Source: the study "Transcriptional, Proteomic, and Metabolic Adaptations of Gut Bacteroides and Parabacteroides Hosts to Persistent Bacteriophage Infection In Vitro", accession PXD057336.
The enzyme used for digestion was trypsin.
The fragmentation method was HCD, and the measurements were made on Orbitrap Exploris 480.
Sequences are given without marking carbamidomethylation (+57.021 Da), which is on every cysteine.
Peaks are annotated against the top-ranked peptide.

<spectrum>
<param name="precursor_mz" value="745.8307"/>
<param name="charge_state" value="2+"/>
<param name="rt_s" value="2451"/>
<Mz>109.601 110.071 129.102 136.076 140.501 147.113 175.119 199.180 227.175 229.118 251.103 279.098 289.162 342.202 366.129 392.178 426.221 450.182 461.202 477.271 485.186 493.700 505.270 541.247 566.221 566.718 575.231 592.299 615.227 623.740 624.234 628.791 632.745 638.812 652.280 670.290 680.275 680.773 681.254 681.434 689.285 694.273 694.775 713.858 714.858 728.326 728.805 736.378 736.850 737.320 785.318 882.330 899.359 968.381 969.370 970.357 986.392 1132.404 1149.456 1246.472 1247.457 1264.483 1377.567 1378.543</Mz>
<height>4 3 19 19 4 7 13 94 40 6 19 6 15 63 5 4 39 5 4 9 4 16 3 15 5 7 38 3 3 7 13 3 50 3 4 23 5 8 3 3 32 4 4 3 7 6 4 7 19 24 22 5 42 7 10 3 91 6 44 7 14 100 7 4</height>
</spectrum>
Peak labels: y1+ at 175.119; y2+ at 289.162; y3+ at 426.221; y4+ at 541.247; y5+ at 670.290; y6+ at 785.318; y7+ at 899.359; y7++ at 450.182; y8+ at 986.392; y8++ at 493.700; y9+ at 1149.456; y9++ at 575.231; y10+ at 1264.483; y10++ at 632.745; y11+ at 1377.567; y11++ at 689.285; b2+ at 227.175; b3+ at 342.202; b4+ at 505.270; b5+ at 592.299; y5-H2O+ at 652.280; y7-NH3+ at 882.330; y8-H2O+ at 968.381; y8-NH3+ at 969.370; y8-NH3++ at 485.186; y9-H2O++ at 566.221; y9-NH3++ at 566.718; y10-H2O+ at 1246.472; y10-NH3+ at 1247.457; y10-H2O++ at 623.740; y10-NH3++ at 624.234; y11-H2O++ at 680.275; y11-NH3++ at 680.773; a2+ at 199.180; a4+ at 477.271; precursor-NH3++ at 737.320; int. LD at 229.118; int. YS at 251.103; int. DY at 279.098; int. DYS at 366.129; int. LDY at 392.178; immonium H at 110.071; immonium Y at 136.076
Assignment: LLDYSNDEDHNR [very high]
PTMs: none
Calculated mass: 1489.6433 Da
Precursor mass error: +2.3 ppm
Matched intensity: 89%
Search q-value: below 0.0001